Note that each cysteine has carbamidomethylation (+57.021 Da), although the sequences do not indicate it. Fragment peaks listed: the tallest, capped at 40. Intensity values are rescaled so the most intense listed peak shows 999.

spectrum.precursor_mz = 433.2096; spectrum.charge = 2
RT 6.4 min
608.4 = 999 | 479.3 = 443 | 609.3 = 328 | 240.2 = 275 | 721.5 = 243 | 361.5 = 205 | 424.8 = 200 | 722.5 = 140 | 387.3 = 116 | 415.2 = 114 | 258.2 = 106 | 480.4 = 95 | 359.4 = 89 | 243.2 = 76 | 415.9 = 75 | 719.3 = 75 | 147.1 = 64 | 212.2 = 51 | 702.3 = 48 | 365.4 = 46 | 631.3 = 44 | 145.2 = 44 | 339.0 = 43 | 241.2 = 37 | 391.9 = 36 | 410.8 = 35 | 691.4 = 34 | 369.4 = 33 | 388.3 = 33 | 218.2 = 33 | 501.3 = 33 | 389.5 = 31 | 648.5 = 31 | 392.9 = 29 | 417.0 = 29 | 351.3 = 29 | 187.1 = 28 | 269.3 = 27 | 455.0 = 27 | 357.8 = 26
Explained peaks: 608.4: y5; 479.3: y4; 609.3: y5 M+1; 240.2: b3-H2O; 721.5: y6; 361.5: y6^2+; 722.5: y6 M+1; 387.3: b4; 258.2: b3; 480.4: y4 M+1; 359.4: a4; 719.3: b7; 147.1: y1; 702.3: b7-NH3; 365.4: y3; 631.3: b6-NH3; 145.2: b2; 691.4: a7; 388.3: b4 M+1; 218.2: y2; 501.3: b5; 648.5: b6
Putative peptide: GSIENM(ox)AK
Confidence in the match: secure
Close rivals: none found
Modifications: oxidation on M6; Formula: C34H60N10O14S; Precursor mass error: +4.1 ppm; Bond coverage: 6 of 7; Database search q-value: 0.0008; Stretches of unproven order: G1-S2

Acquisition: The sample analysed here came from Bombyx mori. The study looks for proteins that co-immunoprecipitate with the PIWI protein Ago3 in silkworm BmN4 cells, to find a Vasa-like helicase acting in piRNA ping-pong amplification. Lysates prepared with or without 1 mM EDTA were immunoprecipitated with anti-Ago3 antibody and the bound proteins were identified by mass spectrometry. Digested with trypsin. The instrument was LTQ Orbitrap Velos, and the fragmentation method was CID. Fragment masses are of low resolution, good to about 0.5 m/z.